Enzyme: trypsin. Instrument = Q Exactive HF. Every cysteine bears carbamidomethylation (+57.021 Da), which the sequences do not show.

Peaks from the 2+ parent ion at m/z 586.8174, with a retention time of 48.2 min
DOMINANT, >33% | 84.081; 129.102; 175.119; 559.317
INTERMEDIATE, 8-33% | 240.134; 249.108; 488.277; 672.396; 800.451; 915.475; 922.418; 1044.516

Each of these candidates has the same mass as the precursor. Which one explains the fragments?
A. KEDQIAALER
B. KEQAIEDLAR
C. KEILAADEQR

Select A (KEDQIAALER). Series b and y, matched ions: 7 for A, 3 for B and 3 for C.

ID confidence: confident, 99%
Annotation: y1 = 175.119 | b2-18 = 240.134 | y4 = 488.277 | y5 = 559.317 | y6 = 672.396 | y7 = 800.451 | y8 = 915.475 | y9 = 1044.516